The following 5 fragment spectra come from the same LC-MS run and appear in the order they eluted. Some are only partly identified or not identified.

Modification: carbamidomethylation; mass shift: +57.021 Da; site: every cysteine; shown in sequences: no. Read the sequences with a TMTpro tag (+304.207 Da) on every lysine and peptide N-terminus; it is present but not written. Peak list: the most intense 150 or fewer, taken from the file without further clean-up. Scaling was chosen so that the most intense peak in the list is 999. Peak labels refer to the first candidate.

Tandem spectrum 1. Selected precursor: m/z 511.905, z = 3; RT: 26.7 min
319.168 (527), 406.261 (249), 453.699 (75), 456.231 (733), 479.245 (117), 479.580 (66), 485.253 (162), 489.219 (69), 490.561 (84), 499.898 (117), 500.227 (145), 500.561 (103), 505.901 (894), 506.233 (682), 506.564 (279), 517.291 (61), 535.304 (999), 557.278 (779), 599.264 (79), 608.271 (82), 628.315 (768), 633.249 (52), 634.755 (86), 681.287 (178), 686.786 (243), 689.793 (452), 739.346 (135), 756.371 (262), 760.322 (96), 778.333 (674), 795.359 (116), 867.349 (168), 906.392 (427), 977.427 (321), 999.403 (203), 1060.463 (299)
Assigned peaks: {"319.168": "y3+", "456.231": "y4+", "557.278": "y5+", "628.315": "y6+", "756.371": "y7+", "999.403": "y8+", "406.261": "b1+", "535.304": "b2+", "778.333": "b3+", "906.392": "b4+", "977.427": "b5+", "608.271": "b7++", "739.346": "y7-NH3+", "517.291": "b2-H2O+", "760.322": "b3-H2O+", "1060.463": "b6-H2O+", "599.264": "b7-H2O++", "479.245": "precursor-H3PO4+++", "505.901": "precursor-H2O+++", "479.580": "precursor-H3PO4+++ 13C", "506.233": "precursor-H2O+++ 13C", "506.564": "precursor-H2O+++ 13C2"}
Leading candidate: TEY[+79.9663]QATHGSR
ID confidence: 99%
Other contenders: none in contention

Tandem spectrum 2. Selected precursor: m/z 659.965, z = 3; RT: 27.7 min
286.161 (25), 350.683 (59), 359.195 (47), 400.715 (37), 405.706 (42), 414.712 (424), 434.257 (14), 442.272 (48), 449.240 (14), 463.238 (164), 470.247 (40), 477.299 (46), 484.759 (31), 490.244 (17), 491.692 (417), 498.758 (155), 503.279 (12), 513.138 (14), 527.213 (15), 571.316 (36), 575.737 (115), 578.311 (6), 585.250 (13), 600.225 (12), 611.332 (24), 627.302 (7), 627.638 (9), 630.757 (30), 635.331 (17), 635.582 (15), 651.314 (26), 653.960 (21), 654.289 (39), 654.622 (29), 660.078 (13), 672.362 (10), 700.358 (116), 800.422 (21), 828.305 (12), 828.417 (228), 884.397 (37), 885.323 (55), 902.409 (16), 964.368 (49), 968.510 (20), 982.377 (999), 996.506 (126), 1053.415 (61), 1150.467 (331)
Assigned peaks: {"470.247": "y4+", "828.305": "y6+", "885.323": "y7+", "982.377": "y8+", "491.692": "y8++", "1053.415": "y9+", "527.213": "y9++", "1150.467": "y10+", "575.737": "y10++", "442.272": "b1+", "571.316": "b2+", "286.161": "b2++", "700.358": "b3+", "350.683": "b3++", "828.417": "b4+", "414.712": "b4++", "463.238": "b5++", "996.506": "b6+", "498.758": "b6++", "964.368": "y8-H2O+", "630.757": "y11-H2O++", "405.706": "b4-H2O++", "490.244": "b6-NH3++", "672.362": "a3+", "800.422": "a4+", "968.510": "a6+", "627.302": "precursor-H3PO4+++", "653.960": "precursor-H2O+++", "654.289": "precursor-NH3+++", "513.138": "int(PGY[+79.9663]D)", "627.638": "precursor-H3PO4+++ 13C", "654.622": "precursor-NH3+++ 13C"}
Leading candidate: HEEQPAPGY[+79.9663]DTHGR
ID confidence: 99%
Other contenders: none in contention

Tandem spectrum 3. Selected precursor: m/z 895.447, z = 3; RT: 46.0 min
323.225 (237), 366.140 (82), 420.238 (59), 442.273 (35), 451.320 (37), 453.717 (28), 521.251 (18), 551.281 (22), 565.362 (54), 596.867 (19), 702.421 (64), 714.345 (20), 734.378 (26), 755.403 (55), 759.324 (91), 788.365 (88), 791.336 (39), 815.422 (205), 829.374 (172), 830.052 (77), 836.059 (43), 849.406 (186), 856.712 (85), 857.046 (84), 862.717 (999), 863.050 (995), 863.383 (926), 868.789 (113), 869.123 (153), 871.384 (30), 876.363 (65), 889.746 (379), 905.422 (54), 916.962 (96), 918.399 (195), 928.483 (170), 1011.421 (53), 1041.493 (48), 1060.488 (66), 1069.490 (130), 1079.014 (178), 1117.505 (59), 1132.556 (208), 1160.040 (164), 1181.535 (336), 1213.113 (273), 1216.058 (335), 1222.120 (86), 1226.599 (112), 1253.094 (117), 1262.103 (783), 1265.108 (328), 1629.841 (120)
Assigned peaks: {"451.320": "y1+", "565.362": "y2+", "702.421": "y3+", "928.483": "y9++", "420.238": "b1+", "551.281": "b2+", "714.345": "b3+", "829.374": "b4+", "1060.488": "b11++", "1117.505": "b12++"}
Leading candidate: DMYDKEYY[+79.9663]SVHNK
ID confidence: 50%
Other contenders: DMYDKEY[+79.9663]YSVHNK, probability 40%

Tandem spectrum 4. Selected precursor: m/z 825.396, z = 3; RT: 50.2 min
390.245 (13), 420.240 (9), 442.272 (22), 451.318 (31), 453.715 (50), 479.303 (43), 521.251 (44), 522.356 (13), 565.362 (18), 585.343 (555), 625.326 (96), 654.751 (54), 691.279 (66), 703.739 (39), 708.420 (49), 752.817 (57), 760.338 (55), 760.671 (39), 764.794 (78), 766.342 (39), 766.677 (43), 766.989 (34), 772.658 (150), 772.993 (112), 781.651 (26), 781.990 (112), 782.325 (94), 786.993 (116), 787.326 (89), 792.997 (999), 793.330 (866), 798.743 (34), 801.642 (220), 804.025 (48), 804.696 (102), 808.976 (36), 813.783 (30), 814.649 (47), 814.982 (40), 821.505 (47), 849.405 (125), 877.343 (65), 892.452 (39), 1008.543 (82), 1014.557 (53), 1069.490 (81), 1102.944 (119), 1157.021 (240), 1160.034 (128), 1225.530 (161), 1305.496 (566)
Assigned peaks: {"691.279": "y5+", "877.343": "y7+", "1305.496": "y11+", "479.303": "b3++", "585.343": "b5++", "892.452": "b11++"}
Leading candidate: GKYPDPSEDADSSY[+79.9663]VR
ID confidence: 85%
Other contenders: none in contention

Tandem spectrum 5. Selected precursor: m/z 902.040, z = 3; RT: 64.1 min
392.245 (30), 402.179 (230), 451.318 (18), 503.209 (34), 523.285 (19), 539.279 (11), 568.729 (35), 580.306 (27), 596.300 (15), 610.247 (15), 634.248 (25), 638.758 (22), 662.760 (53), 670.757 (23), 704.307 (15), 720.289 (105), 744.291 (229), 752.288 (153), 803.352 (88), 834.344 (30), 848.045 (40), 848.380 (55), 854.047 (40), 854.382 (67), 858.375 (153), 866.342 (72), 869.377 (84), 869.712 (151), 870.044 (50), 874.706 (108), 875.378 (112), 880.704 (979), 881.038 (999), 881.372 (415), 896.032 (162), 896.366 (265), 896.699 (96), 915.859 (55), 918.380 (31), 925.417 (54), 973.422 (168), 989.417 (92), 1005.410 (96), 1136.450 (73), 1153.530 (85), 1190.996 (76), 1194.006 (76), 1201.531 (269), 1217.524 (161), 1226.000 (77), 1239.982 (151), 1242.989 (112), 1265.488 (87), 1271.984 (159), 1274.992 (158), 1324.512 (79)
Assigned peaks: {"803.352": "y6+", "402.179": "y6++", "918.380": "y7+", "1005.410": "y8+", "503.209": "y8++", "1136.450": "y9+", "568.729": "y9++", "634.248": "y10++", "1324.512": "y11+", "662.760": "y11++", "744.291": "y12++", "915.859": "y15++", "392.245": "b1+", "539.279": "b2+", "596.300": "b3+", "989.417": "b6+", "1217.524": "b8+", "1265.488": "b19++", "925.417": "b6-CH4SO+", "1153.530": "b8-CH4SO+", "869.377": "precursor-H3PO4+++", "880.704": "precursor-CH4SO+++", "896.032": "precursor-H2O+++", "869.712": "precursor-H3PO4+++ 13C", "870.044": "precursor-H3PO4+++ 13C2", "881.038": "precursor-CH4SO+++ 13C", "881.372": "precursor-CH4SO+++ 13C2", "896.366": "precursor-H2O+++ 13C", "896.699": "precursor-H2O+++ 13C2"}
Leading candidate: SM[+15.9949]GYDDLDYGMMSDY[+79.9663]GTARR
ID confidence: 95%
Other contenders: none in contention

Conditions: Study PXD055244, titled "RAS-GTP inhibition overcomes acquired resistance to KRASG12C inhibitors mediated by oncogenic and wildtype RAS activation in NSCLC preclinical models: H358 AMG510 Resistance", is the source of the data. The biological material was derived from Homo sapiens. Recorded for this sample: strain: NCI-H358; material: cells; mixed: parental and AMG510-resistant cells, untreated or AMG510-treated, 3 replicates each. Proteins were proteolysed with trypsin. Note that the instrument was Q Exactive.